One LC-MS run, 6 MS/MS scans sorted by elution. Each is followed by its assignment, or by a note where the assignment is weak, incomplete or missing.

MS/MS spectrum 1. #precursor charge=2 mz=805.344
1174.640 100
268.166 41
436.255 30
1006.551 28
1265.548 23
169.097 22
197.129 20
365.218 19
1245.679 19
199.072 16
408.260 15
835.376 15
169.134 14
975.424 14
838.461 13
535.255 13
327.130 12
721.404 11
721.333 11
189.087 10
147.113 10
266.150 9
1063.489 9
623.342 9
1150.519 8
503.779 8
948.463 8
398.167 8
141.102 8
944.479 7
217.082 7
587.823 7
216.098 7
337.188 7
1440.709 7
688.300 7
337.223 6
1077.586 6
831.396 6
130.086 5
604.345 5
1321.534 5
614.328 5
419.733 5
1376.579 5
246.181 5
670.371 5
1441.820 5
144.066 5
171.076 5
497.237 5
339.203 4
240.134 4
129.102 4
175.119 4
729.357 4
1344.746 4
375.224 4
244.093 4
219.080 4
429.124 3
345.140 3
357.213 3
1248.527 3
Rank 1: DTQN(deam)SDLNWC(cam)EVK, 0.99
Species: Synechocystis sp. | Precursor neutral mass: 1608.673 Da
Assignments:
1174.640 100 "?"
268.166 41 "?"
436.255 30 "?"
1006.551 28 "?"
1265.548 23 "y10"
169.097 22 "?"
197.129 20 "?"
365.218 19 "?"
1245.679 19 "?"
199.072 16 "b2-H2O"
408.260 15 "?"
835.376 15 "y6"
169.134 14 "?"
975.424 14 "?"
838.461 13 "?"
535.255 13 "y4"
327.130 12 "b3-H2O"
721.404 11 "?"
721.333 11 "y5"
189.087 10 "a2"
147.113 10 "y1"
266.150 9 "?"
1063.489 9 "y8"
623.342 9 "?"
1150.519 8 "y9"
503.779 8 "?"
948.463 8 "y7"
398.167 8 "?"
141.102 8 "?"
944.479 7 "?"
217.082 7 "b2"
587.823 7 "?"
216.098 7 "?"
337.188 7 "?"
1440.709 7 "?"
688.300 7 "y11-H2O++"
337.223 6 "?"
1077.586 6 "?"
831.396 6 "?"
130.086 5 "y1-NH3"
604.345 5 "?"
1321.534 5 "?"
614.328 5 "?"
419.733 5 "?"
1376.579 5 "y11-NH3"
246.181 5 "y2"
670.371 5 "?"
1441.820 5 "?"
144.066 5 "?"
171.076 5 "?"
497.237 5 "?"
339.203 4 "?"
240.134 4 "?"
129.102 4 "y1-H2O"
175.119 4 "?"
729.357 4 "?"
1344.746 4 "?"
375.224 4 "y3"
244.093 4 "?"
219.080 4 "?"
429.124 3 "?"
345.140 3 "b3"
357.213 3 "y3-H2O"
1248.527 3 "y10-NH3"

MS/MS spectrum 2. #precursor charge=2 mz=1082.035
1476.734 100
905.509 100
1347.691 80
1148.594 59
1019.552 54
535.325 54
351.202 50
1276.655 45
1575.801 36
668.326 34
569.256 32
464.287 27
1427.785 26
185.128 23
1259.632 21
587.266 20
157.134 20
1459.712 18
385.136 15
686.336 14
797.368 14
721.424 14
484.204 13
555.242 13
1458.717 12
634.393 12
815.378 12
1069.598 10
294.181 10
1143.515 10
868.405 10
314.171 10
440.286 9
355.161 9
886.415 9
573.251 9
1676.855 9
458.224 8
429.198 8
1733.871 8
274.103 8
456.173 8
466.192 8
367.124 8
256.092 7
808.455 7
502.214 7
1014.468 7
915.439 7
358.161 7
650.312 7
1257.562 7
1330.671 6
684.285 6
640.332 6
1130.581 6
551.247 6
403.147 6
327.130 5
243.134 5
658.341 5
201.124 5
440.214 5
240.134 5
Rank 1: ALEN(deam)GTVEAQENPSSVALGFK as its M+1 isotope, 0.90
Species: Synechocystis sp. | Precursor neutral mass: 2162.055 Da (M+1 peak)
Assignments:
1476.734 100 "y14"
905.509 100 "y9"
1347.691 80 "y13"
1148.594 59 "y11"
1019.552 54 "y10"
535.325 54 "y5"
351.202 50 "y3"
1276.655 45 "y12"
1575.801 36 "y15"
668.326 34 "b7-H2O"
569.256 32 "b6-H2O"
464.287 27 "y4"
1427.785 26 "?"
185.128 23 "b2"
1259.632 21 "y12-NH3"
587.266 20 "b6"
157.134 20 "a2"
1459.712 18 "y14-NH3"
385.136 15 "?"
686.336 14 "b7"
797.368 14 "b8-H2O"
721.424 14 "y7"
484.204 13 "?"
555.242 13 "?"
1458.717 12 "y14-H2O"
634.393 12 "y6"
815.378 12 "b8"
1069.598 10 "?"
294.181 10 "y2"
1143.515 10 "b11"
868.405 10 "b9-H2O"
314.171 10 "b3"
440.286 9 "?"
355.161 9 "?"
886.415 9 "b9"
573.251 9 "?"
1676.855 9 "y16"
458.224 8 "?"
429.198 8 "b4"
1733.871 8 "y17"
274.103 8 "internal-N(deam)GT"
456.173 8 "?"
466.192 8 "?"
367.124 8 "?"
256.092 7 "internal-N(deam)GT-H2O"
808.455 7 "y8"
502.214 7 "?"
1014.468 7 "b10"
915.439 7 "?"
358.161 7 "internal-LEN(deam)"
650.312 7 "?"
1257.562 7 "b12"
1330.671 6 "y13-NH3"
684.285 6 "?"
640.332 6 "?"
1130.581 6 "y11-H2O"
551.247 6 "?"
403.147 6 "internal-EN(deam)GT"
327.130 5 "?"
243.134 5 "internal-LE"
658.341 5 "a7"
201.124 5 "internal-TV"
440.214 5 "?"
240.134 5 "?"

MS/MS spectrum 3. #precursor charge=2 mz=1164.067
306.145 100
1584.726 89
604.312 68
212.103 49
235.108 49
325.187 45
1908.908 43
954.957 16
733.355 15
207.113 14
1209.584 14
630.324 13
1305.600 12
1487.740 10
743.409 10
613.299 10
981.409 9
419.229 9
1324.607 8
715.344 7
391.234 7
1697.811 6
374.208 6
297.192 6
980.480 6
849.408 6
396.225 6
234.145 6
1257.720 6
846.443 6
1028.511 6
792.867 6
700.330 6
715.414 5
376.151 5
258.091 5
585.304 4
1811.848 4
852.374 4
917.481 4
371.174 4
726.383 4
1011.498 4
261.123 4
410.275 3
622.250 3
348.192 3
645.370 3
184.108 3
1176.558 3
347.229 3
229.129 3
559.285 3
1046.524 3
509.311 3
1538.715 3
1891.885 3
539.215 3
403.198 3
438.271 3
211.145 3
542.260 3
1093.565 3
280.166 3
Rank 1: AYALPNLPYDYT(fo)ALEPC(cam)ISK, 0.90
Species: Synechocystis sp. | Precursor neutral mass: 2326.119 Da
Assignments:
306.145 100 "b3"
1584.726 89 "y13"
604.312 68 "y5"
212.103 49 "internal-PN"
235.108 49 "b2"
325.187 45 "internal-LPN"
1908.908 43 "y16"
954.957 16 "y16++"
733.355 15 "y6"
207.113 14 "a2"
1209.584 14 "y10"
630.324 13 "b6"
1305.600 12 "?"
1487.740 10 "?"
743.409 10 "b7"
613.299 10 "b6-NH3"
981.409 9 "?"
419.229 9 "b4"
1324.607 8 "y11"
715.344 7 "y6-H2O"
391.234 7 "a4"
1697.811 6 "y14"
374.208 6 "internal-LPY"
297.192 6 "?"
980.480 6 "?"
849.408 6 "y14++"
396.225 6 "internal-ALPN"
234.145 6 "y2"
1257.720 6 "?"
846.443 6 "y7"
1028.511 6 "y9-H2O"
792.867 6 "y13++"
700.330 6 "internal-PNLPYD"
715.414 5 "a7"
376.151 5 "internal-PYD"
258.091 5 "internal-PC(cam)"
585.304 4 "internal-PNLPY"
1811.848 4 "y15"
852.374 4 "?"
917.481 4 "y8"
371.174 4 "internal-PC(cam)I"
726.383 4 "b7-NH3"
1011.498 4 "y17++"
261.123 4 "internal-PY"
410.275 3 "?"
622.250 3 "?"
348.192 3 "internal-YAL"
645.370 3 "?"
184.108 3 "internal-PN-CO"
1176.558 3 "?"
347.229 3 "y3"
229.129 3 "?"
559.285 3 "?"
1046.524 3 "y9"
509.311 3 "?"
1538.715 3 "?"
1891.885 3 "y16-NH3"
539.215 3 "internal-PYDY"
403.198 3 "?"
438.271 3 "internal-LPNL"
211.145 3 "internal-LP"
542.260 3 "?"
1093.565 3 "?"
280.166 3 "?"

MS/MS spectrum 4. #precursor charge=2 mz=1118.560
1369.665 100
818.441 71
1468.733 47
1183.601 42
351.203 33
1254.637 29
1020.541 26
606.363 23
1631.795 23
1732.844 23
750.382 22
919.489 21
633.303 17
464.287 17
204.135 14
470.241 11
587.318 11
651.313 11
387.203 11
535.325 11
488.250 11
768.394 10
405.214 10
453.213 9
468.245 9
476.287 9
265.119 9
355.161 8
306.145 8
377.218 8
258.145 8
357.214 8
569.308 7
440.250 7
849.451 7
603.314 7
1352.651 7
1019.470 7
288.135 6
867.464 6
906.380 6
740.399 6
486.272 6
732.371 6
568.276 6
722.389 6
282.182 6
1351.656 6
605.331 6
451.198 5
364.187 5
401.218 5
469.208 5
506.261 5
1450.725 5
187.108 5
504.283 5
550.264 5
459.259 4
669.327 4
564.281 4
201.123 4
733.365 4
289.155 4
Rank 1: VSLGFTYVN(deam)AYTTPDAAIFGK, 0.99
Species: Synechocystis sp. | Precursor neutral mass: 2235.105 Da
Assignments:
1369.665 100 "y13"
818.441 71 "y8"
1468.733 47 "y14"
1183.601 42 "y11"
351.203 33 "y3"
1254.637 29 "y12"
1020.541 26 "y10"
606.363 23 "y6"
1631.795 23 "y15"
1732.844 23 "y16"
750.382 22 "b7-H2O"
919.489 21 "y9"
633.303 17 "?"
464.287 17 "y4"
204.135 14 "y2"
470.241 11 "?"
587.318 11 "b6-H2O"
651.313 11 "?"
387.203 11 "?"
535.325 11 "y5"
488.250 11 "?"
768.394 10 "b7"
405.214 10 "internal-SLGF"
453.213 9 "?"
468.245 9 "internal-PDAAI"
476.287 9 "a5"
265.119 9 "internal-TY"
355.161 8 "internal-PDAA"
306.145 8 "internal-GFT"
377.218 8 "?"
258.145 8 "internal-SLG"
357.214 8 "b4"
569.308 7 "?"
440.250 7 "?"
849.451 7 "b8-H2O"
603.314 7 "?"
1352.651 7 "y13-H2O isotope"
1019.470 7 "?"
288.135 6 "internal-GFT-H2O"
867.464 6 "b8"
906.380 6 "?"
740.399 6 "a7"
486.272 6 "b5-H2O"
732.371 6 "?"
568.276 6 "?"
722.389 6 "?"
282.182 6 "b3-H2O"
1351.656 6 "y13-H2O"
605.331 6 "b6"
451.198 5 "?"
364.187 5 "internal-TYV"
401.218 5 "?"
469.208 5 "internal-GFTY"
506.261 5 "?"
1450.725 5 "y14-H2O"
187.108 5 "b2"
504.283 5 "b5"
550.264 5 "?"
459.259 4 "?"
669.327 4 "?"
564.281 4 "?"
201.123 4 "internal-SL"
733.365 4 "?"
289.155 4 "?"

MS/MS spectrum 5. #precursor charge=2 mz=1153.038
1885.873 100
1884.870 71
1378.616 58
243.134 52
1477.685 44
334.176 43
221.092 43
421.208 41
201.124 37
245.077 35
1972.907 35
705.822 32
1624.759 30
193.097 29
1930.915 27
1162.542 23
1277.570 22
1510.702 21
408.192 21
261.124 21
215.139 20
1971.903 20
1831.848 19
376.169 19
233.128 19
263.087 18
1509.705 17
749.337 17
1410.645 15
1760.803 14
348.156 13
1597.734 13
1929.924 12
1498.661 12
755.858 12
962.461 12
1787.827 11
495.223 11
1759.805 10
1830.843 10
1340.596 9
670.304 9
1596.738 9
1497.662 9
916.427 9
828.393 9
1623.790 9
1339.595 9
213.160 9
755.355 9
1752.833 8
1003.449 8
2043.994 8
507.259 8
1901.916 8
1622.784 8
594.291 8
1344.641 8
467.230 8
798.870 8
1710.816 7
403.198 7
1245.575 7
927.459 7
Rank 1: GYISPYFVTDAERMEAVLED, 0.99
Species: Synechocystis sp. | Precursor neutral mass: 2304.061 Da | Specificity: one end was not made by the enzyme
Assignments:
1885.873 100 "y16 isotope"
1884.870 71 "y16"
1378.616 58 "y12"
243.134 52 "internal-LE"
1477.685 44 "y13"
334.176 43 "b3"
221.092 43 "b2"
421.208 41 "b4"
201.124 37 "internal-IS"
245.077 35 "y2-H2O"
1972.907 35 "y17 isotope"
705.822 32 "?"
1624.759 30 "y14"
193.097 29 "a2"
1930.915 27 "?"
1162.542 23 "y10"
1277.570 22 "y11"
1510.702 21 "?"
408.192 21 "internal-PYF"
261.124 21 "internal-PY"
215.139 20 "internal-LE-CO"
1971.903 20 "y17"
1831.848 19 "b16 isotope"
376.169 19 "y3"
233.128 19 "internal-PY-CO"
263.087 18 "y2"
1509.705 17 "?"
749.337 17 "?"
1410.645 15 "?"
1760.803 14 "b15 isotope"
348.156 13 "internal-SPY"
1597.734 13 "?"
1929.924 12 "?"
1498.661 12 "?"
755.858 12 "?"
962.461 12 "y8"
1787.827 11 "y15"
495.223 11 "internal-SPYF"
1759.805 10 "b15"
1830.843 10 "b16"
1340.596 9 "?"
670.304 9 "?"
1596.738 9 "?"
1497.662 9 "?"
916.427 9 "?"
828.393 9 "b7"
1623.790 9 "?"
1339.595 9 "?"
213.160 9 "internal-VL"
755.355 9 "?"
1752.833 8 "?"
1003.449 8 "?"
2043.994 8 "?"
507.259 8 "internal-PYFV"
1901.916 8 "?"
1622.784 8 "?"
594.291 8 "?"
1344.641 8 "?"
467.230 8 "?"
798.870 8 "?"
1710.816 7 "?"
403.198 7 "b4-H2O"
1245.575 7 "?"
927.459 7 "b8"

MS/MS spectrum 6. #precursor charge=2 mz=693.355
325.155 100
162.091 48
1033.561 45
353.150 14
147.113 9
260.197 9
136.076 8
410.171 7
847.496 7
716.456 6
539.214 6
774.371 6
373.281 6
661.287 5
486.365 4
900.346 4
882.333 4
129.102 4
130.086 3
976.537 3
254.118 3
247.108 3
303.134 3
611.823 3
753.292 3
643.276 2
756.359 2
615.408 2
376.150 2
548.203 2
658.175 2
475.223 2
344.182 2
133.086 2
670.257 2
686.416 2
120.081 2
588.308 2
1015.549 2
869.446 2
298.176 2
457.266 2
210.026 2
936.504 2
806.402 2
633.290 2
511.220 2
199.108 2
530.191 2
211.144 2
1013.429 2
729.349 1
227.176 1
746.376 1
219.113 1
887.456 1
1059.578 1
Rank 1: (+26)-YYGEMTELLLK, 0.55
Precursor neutral mass: 1384.695 Da
Assignments:
325.155 100 "a2"
162.091 48 "a1"
1033.561 45 "y9"
353.150 14 "b2"
147.113 9 "y1"
260.197 9 "y2"
136.076 8 "imm Y"
410.171 7 "b3"
847.496 7 "y7"
716.456 6 "y6"
539.214 6 "b4"
774.371 6 "?"
373.281 6 "y3"
661.287 5 "?"
486.365 4 "y4"
900.346 4 "b7"
882.333 4 "b7-H2O"
129.102 4 "y1-H2O"
130.086 3 "y1-NH3"
976.537 3 "y8"
254.118 3 "?"
247.108 3 "?"
303.134 3 "?"
611.823 3 "?"
753.292 3 "b6-H2O"
643.276 2 "?"
756.359 2 "?"
615.408 2 "y5"
376.150 2 "?"
548.203 2 "?"
658.175 2 "?"
475.223 2 "internal-MTEL"
344.182 2 "internal-TEL"
133.086 2 "?"
670.257 2 "b5"
686.416 2 "?"
120.081 2 "?"
588.308 2 "?"
1015.549 2 "y9-H2O"
869.446 2 "?"
298.176 2 "?"
457.266 2 "internal-TELL"
210.026 2 "?"
936.504 2 "?"
806.402 2 "?"
633.290 2 "?"
511.220 2 "a4"
199.108 2 "?"
530.191 2 "?"
211.144 2 "?"
1013.429 2 "b8"
729.349 1 "?"
227.176 1 "internal-LL"
746.376 1 "?"
219.113 1 "?"
887.456 1 "?"
1059.578 1 "?"

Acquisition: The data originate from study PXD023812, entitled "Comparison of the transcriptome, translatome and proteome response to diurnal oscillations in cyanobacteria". Sample source (organism): Synechocystis sp. PCC 6803 substr. GT-I. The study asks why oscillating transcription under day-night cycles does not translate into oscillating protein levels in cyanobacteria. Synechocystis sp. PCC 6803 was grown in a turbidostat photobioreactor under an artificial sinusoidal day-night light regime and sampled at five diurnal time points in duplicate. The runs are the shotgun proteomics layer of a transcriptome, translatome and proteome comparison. Conditions of this sample: strain: PCC 6803 substrain GT-I; material: cells; medium: BG-11; setting: turbidostat photobioreactor, artificial day-night light regime, 7% CO2. Digestion enzyme: trypsin. These are HCD spectra acquired on Q Exactive HF.